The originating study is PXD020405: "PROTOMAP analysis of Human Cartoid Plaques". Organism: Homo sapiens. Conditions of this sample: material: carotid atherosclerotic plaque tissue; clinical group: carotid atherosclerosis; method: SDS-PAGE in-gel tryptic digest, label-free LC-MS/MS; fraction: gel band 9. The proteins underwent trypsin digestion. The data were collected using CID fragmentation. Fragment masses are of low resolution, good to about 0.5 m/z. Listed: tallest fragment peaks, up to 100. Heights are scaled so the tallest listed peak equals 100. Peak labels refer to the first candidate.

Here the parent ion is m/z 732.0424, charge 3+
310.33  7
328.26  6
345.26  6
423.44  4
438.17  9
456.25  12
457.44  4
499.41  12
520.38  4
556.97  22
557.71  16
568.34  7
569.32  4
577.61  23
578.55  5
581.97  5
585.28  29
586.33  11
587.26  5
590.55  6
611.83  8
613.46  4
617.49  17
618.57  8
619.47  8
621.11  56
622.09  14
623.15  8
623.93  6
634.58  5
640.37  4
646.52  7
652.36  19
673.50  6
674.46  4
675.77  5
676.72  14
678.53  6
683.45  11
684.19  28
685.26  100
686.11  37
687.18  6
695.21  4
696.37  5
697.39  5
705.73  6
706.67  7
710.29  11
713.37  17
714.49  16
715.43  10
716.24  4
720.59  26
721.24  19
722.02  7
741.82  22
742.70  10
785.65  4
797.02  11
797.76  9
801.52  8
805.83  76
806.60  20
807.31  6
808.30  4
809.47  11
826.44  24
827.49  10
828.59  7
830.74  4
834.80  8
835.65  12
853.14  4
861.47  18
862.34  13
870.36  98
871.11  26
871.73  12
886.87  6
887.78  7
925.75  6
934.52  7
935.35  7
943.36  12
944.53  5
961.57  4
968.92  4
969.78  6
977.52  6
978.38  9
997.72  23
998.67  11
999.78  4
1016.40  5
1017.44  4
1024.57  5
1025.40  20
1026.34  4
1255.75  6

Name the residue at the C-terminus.
K (lysine).

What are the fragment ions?
mz,ion
310.33,y2+
423.44,y3+
673.50,y5+
801.52,y6+
997.72,y8+
499.41,y8++
577.61,y9++
621.11,y10++
685.26,y11++
741.82,y12++
805.83,y13++
870.36,y14++
652.36,y16+++
328.26,b3+
456.25,b4+
585.28,b5+
713.37,b6+
826.44,b7+
943.36,b16++
438.17,b4-H2O+
809.47,b7-NH3+
457.44,b4+ iso1
586.33,b5+ iso1
827.49,b7+ iso1
998.67,y8+ iso1

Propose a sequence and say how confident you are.
C(pyrocam)PSQEQIQSRPVQHLIYK
Posterior probability: 0.90

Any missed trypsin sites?
Missed cleavages: none.

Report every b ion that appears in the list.
b3, b4, b5, b6, b7 and b16.